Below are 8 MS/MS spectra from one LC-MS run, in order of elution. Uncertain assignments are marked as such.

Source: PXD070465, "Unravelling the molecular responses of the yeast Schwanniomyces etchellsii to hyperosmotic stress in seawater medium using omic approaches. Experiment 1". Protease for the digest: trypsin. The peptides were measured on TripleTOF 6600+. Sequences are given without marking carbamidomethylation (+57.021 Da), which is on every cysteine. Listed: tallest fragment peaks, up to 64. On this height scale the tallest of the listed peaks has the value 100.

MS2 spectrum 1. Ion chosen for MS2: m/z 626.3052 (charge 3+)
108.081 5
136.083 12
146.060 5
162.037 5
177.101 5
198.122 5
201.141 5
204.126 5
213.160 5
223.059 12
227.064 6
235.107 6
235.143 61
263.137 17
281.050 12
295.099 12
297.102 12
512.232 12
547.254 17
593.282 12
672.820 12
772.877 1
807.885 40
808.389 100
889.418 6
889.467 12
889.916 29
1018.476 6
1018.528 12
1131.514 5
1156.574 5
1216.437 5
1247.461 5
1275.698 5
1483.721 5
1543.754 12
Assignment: VYAEASTHEGAEELSKR
ID confidence: 0.90
Runners-up: none in contention
Fragment assignments:
235.143: a2
263.137: b2
593.282: y16+++
807.885: y15++
889.418: y16++
889.467: y8
1018.528: y9
1543.754: y14

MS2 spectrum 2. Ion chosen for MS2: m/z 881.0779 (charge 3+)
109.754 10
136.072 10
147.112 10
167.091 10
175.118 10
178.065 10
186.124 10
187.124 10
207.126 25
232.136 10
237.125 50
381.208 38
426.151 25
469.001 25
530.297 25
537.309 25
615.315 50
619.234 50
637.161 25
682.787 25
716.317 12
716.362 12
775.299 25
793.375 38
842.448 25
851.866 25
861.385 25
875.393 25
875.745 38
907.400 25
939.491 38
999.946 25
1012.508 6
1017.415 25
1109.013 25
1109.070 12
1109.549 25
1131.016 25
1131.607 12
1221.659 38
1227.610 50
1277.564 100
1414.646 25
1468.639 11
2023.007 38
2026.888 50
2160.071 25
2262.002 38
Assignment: TYCGHGVNQLFHCQPNIPHYAK
ID confidence: 0.90
Runners-up: none in contention
Fragment assignments:
147.112: y1
237.125: a2
381.208: y3
426.151: internal HCQ
615.315: y5
619.234: b5
842.448: y7
851.866: b14++
875.393: prec-NH3+++
939.491: y8
1017.415: b9
1131.016: b19++
1227.610: y10
1277.564: b11
1414.646: b12
2023.007: y17
2026.888: b17
2160.071: y18

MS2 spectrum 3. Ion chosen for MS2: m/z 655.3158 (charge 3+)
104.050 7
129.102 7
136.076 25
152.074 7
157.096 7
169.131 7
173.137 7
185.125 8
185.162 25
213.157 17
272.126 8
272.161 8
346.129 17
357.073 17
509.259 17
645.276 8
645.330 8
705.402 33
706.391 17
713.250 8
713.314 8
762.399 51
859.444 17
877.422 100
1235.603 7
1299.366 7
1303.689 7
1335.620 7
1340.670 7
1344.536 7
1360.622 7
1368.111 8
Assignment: IVTEDAEETVDGTASDLAK
ID confidence: 0.90
Runners-up: none in contention
Fragment assignments:
129.102: y1-H2O
185.162: a2
213.157: b2
762.399: y8
877.422: y9
1335.620: y13
1360.622: b13

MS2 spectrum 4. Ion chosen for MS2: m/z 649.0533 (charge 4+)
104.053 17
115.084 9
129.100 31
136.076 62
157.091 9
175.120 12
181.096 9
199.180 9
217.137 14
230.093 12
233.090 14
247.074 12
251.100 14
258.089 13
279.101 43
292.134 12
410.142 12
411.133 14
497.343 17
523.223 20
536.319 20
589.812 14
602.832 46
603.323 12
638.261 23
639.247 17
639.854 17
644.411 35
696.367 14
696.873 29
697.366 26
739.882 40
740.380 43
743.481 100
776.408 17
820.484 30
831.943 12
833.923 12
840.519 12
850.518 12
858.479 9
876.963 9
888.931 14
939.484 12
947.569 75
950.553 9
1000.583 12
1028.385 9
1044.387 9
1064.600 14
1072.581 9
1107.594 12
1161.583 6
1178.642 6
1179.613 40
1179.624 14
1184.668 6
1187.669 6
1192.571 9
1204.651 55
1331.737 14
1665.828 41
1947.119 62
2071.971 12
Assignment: YDMIDYQDASNVDDKGVQFTIR
ID confidence: 0.90
Runners-up: none in contention
Fragment assignments:
104.053: imm. M
136.076: imm. Y
175.120: y1
251.100: a2
279.101: b2
410.142: b3
523.223: b4
536.319: y4
589.812: y10++
638.261: b5
696.367: y12++
739.882: y13++
740.380: y13++ M+1
1044.387: b8
1161.583: y10-NH3

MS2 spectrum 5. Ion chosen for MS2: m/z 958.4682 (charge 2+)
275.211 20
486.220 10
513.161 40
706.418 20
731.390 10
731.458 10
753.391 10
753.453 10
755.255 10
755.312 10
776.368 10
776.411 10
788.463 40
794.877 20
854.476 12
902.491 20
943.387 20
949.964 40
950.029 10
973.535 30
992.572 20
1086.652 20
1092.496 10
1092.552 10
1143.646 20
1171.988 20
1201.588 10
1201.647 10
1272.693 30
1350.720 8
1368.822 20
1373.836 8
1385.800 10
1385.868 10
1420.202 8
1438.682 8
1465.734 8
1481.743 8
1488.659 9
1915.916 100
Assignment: EGDNDLEGIANAIEEAKK
ID confidence: 0.90
Runners-up: none in contention
Fragment assignments:
275.211: y2
513.161: b5-H2O
788.463: y7
902.491: y8
943.387: b9
949.964: prec-NH3++
973.535: y9
1143.646: y11
1272.693: y12
1385.800: y13

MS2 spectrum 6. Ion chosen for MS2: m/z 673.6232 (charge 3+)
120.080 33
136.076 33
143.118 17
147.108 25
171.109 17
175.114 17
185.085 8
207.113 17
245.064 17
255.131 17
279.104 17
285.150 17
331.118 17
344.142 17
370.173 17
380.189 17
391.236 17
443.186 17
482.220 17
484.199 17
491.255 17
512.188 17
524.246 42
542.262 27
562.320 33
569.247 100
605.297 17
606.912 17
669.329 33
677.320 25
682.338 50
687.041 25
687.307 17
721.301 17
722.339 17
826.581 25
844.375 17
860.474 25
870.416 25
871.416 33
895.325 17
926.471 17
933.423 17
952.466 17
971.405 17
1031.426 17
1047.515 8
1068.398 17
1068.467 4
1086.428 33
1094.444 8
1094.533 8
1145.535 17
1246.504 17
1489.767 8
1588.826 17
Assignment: EQNAVYDIDECISCFR
ID confidence: 0.90
Runners-up: none in contention
Fragment assignments:
120.080: imm. F
136.076: imm. Y
344.142: internal DID
443.186: b4
482.220: y3
524.246: b5-H2O
542.262: b5
569.247: y4
682.338: y5
687.307: b6-H2O
933.423: b8
971.405: y7
1031.426: b9-NH3
1086.428: y8

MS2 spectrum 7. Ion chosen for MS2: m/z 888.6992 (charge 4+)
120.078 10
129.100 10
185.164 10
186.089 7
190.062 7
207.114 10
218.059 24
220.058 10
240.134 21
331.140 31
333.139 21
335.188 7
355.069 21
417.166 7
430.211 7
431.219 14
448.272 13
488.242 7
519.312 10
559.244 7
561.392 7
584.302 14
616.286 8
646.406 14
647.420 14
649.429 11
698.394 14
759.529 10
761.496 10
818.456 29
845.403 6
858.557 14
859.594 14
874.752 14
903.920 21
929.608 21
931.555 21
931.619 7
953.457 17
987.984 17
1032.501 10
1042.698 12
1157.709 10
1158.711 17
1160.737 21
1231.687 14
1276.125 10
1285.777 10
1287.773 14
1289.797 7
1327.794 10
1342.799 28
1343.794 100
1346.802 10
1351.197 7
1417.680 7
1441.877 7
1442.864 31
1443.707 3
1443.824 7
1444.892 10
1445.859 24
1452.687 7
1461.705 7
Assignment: AGKIDDFLDFNKDTPEVSASGIDNALDALALTSK
ID confidence: 0.90
Runners-up: none in contention
Fragment assignments:
120.078: b3-H2O++
129.100: y1-H2O
240.134: b3-NH3
335.188: y3
448.272: y4
488.242: b9++
519.312: y5
818.456: y8
903.920: b16++
931.555: y9
953.457: b17++
987.984: b18-H2O++
1032.501: b19++
1461.705: b13-H2O

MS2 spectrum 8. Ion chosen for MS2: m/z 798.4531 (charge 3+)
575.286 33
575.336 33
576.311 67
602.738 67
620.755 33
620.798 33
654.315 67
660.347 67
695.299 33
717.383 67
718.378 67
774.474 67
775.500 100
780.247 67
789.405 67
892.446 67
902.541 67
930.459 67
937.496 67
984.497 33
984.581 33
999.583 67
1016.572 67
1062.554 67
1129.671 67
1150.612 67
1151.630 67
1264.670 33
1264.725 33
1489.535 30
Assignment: IKGPTVFASSYLLNQLLQATTK
ID confidence: 0.60
Runners-up: none in contention
Fragment assignments:
576.311: b11++
774.474: y7
902.541: y8
1016.572: y9
1129.671: y10
1151.630: b11
1264.670: b12